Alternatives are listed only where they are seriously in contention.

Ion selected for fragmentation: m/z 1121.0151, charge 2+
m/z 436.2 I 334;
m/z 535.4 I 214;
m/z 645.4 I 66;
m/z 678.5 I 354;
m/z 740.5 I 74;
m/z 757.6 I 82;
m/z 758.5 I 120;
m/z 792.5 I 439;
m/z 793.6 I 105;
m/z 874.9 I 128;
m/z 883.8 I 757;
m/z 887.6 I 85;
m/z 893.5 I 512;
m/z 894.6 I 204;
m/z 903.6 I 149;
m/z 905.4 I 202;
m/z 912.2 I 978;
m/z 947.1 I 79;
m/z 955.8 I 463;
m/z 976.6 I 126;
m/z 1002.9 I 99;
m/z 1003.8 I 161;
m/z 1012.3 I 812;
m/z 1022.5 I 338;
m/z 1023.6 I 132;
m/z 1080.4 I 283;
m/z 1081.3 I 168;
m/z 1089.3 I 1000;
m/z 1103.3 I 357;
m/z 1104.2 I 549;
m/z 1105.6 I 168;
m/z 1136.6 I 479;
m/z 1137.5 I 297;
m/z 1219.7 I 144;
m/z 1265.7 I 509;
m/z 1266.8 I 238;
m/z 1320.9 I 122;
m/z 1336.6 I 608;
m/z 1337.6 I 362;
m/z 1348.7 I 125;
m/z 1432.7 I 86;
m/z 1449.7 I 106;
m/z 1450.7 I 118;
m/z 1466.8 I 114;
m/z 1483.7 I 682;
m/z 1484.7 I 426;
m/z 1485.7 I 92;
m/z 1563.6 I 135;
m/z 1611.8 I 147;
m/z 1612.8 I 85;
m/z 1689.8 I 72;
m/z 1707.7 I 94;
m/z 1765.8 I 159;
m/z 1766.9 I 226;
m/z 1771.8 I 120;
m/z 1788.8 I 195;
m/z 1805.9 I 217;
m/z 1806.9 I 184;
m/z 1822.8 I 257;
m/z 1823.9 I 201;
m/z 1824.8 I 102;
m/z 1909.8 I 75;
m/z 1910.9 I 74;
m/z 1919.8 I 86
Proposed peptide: AM(ox)LSGPGQFAENETNE(me)VNFR, 0.90
Modifications: oxidation on M2 and methylation on E16; Calculated monoisotopic mass: 2240.0168 Da; Matched intensity: 75%; Bonds covered: 16 of 19; Taxon: Homo sapiens; Order not fixed by the main ion series: A1-M2, P6-G7, F19-R20
Peak assignments:
mz,ion
912.2,y16^2
1012.3,y18^2
883.8,y15^2
1483.7,y12
1336.6,y11
893.5,y7
1265.7,y10
1136.6,y9
955.8,y17^2
792.5,y6
1484.7,y12+i
1337.6,y11+i
678.5,y5
1022.5,y8
436.2,y3
1137.5,y9+i
1822.8,y16
1266.8,y10+i
1805.9,b17 or y16-17
535.4,y4
894.6,y7+i
905.4,b9
1823.9,y16+i
1788.8,b17-17
1105.6,b11
1765.8,y15
1611.8,y13
1219.7,b12
1563.6,b15
1023.6,y8+i
976.6,b10
1348.7,b13
758.5,b8
1450.7,b14+i
1466.8,y12-17
1449.7,b14
793.6,y6+i
1919.8,b18
1432.7,b14-17
887.6,b9-18
1612.8,y13+i
1909.8,y17
1910.9,y17+i
740.5,b8-18
1689.8,b16-17

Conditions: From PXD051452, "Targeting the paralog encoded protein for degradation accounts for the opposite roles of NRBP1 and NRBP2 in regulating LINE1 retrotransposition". The biological source of the sample is Homo sapiens. Conditions of this sample: strain: MCF-7; material: cells; extract: immunoprecipitate, in-gel trypsin digest. The protease used was trypsin. MS2 resolution: low (0.5 m/z tolerance).